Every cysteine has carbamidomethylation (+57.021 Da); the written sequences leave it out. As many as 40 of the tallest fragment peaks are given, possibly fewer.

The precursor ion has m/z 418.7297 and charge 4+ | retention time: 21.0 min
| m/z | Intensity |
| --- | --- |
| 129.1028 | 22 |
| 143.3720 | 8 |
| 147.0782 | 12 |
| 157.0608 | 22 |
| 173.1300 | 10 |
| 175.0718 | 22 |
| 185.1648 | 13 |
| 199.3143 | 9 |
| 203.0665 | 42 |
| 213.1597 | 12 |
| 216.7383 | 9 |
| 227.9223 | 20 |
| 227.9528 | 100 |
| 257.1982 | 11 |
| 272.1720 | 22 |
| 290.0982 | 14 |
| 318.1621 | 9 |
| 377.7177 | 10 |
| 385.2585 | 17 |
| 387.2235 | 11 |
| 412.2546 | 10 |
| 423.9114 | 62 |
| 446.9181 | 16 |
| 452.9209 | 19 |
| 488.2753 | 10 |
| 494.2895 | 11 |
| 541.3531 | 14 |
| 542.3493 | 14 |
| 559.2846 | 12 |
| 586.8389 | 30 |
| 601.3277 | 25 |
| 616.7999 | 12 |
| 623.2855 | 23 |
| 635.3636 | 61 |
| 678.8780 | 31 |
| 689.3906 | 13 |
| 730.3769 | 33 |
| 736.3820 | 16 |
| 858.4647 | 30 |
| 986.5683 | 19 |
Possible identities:
* LSDSPSVKKESELPR (confidence 99%)
Modifications: none
Chemical formula: C71H122N20O26
Precursor mass error: +3.5 ppm
Matched intensity: 55%
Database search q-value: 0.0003
Source protein: Polymerase delta-interacting protein 3 (Poldip3, Q8BG81)
Protein positions: 365-379
Species: Mus musculus
Neutral mass: 1670.890 Da
Assignments: y2+ = 272.1720, y3+ = 385.2585, y5+ = 601.3277, y6+ = 730.3769, y7+ = 858.4647, y8+ = 986.5683, y10++ = 586.8389, y11++ = 635.3636, y11+++ = 423.9114, y12++ = 678.8780, y12+++ = 452.9209, y13++ = 736.3820, a2+ = 173.1300, int. SD-CO = 175.0718, int. SD = 203.0665, int. KK = 257.1982, int. SDS = 290.0982, int. PSVK = 412.2546

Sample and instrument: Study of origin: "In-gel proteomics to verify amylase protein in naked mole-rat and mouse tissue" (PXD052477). Organisms in this study: Mus musculus and Heterocephalus glaber. Sample conditions: extract: in-gel tryptic digest. Digested with trypsin. Instrument: Orbitrap Exploris 480; fragmentation: HCD.